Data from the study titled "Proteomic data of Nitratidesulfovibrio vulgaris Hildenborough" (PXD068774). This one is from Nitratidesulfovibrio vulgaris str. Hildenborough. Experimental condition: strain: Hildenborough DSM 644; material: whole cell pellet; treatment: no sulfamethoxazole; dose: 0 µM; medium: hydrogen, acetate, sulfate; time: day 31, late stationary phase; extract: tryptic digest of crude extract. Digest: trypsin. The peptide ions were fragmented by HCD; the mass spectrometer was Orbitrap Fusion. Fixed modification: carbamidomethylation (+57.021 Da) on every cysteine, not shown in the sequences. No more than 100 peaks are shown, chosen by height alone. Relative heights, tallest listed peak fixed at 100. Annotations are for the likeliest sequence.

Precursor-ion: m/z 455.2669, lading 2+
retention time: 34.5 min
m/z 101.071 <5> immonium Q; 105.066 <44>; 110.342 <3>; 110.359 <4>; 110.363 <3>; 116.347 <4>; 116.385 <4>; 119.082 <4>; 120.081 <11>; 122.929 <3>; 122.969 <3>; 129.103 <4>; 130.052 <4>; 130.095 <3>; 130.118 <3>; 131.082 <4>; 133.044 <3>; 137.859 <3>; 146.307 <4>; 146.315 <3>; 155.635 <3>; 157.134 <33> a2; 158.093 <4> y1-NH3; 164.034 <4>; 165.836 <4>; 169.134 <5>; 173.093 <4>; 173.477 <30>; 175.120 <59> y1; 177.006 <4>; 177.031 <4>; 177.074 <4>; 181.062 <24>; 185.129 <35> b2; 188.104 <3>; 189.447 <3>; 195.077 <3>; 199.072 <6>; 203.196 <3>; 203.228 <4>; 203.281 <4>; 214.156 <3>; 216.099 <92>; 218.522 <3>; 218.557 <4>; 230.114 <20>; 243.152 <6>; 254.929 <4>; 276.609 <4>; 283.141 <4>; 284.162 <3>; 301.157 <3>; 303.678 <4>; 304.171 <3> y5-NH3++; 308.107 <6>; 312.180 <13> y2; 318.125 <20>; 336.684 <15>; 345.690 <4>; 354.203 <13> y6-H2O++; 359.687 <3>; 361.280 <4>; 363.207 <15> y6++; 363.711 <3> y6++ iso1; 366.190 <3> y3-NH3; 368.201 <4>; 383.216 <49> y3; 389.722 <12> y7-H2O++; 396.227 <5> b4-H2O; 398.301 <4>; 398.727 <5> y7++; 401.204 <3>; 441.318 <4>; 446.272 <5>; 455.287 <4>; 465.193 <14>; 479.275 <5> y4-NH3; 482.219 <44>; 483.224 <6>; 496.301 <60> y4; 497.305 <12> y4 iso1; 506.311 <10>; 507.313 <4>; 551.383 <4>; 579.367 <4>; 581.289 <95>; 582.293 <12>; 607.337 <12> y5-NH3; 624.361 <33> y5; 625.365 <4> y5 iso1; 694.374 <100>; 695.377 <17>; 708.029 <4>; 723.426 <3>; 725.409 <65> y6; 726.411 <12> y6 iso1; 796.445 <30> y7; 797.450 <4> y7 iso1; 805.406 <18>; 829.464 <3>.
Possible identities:
1. LATQIAHR (0.99)
Modifications: none
Error: +0.1 ppm
Bond coverage: 7 of 7
Source protein: Large ribosomal subunit protein uL13 (rplM, Q728T4)
Protein's organism: Nitratidesulfovibrio vulgaris
Observed mass: 908.519 Da